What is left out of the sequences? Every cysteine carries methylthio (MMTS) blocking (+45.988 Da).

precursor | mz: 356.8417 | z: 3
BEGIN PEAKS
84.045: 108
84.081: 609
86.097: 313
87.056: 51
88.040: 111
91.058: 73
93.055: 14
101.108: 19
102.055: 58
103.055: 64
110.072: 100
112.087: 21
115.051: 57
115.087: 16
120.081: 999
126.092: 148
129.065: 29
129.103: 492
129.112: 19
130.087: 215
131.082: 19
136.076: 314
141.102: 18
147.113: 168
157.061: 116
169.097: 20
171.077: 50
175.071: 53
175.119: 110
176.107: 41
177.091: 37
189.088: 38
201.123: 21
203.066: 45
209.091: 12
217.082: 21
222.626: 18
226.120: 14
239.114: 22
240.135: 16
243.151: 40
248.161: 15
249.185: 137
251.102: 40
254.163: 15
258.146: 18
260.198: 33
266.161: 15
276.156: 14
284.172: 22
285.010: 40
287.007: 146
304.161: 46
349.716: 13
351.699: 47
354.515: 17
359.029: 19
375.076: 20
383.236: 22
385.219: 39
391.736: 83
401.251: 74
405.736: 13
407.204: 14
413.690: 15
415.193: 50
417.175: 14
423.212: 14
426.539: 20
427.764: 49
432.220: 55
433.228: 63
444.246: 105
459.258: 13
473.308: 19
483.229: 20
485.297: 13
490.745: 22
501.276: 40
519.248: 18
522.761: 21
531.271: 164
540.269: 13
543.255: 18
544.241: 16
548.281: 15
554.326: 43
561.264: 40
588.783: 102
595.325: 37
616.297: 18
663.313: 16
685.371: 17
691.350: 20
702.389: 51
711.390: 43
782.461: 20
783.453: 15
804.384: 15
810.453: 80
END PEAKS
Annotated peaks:
immonium K-NH3	84.081
a1	87.056
immonium D	88.040
immonium K	101.108
immonium H	110.072
y1-H2O	129.103
y1-NH3	130.087
immonium Y	136.076
y1	147.113
b2-NH3	226.120
y2-H2O	266.161
y2	284.172
y3	385.219
y6²⁺	413.690
y4	548.281
y5	663.313
Proposed sequence: NKYDYTHK
P(correct): 90%
Share of listed intensity explained: 32% | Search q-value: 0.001 | Residues whose order the peaks leave open: N1-K2

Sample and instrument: Species of origin: Saccharomyces cerevisiae. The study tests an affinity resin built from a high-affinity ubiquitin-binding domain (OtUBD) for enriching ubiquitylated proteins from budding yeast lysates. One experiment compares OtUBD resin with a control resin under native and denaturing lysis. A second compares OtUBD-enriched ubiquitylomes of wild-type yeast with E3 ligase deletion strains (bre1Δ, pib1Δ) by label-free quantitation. Sample details: material: whole cell lysate, affinity pulldown eluate; medium: YPD; time: mid-exponential phase. Proteolytic enzyme: trypsin. The data come from Q Exactive.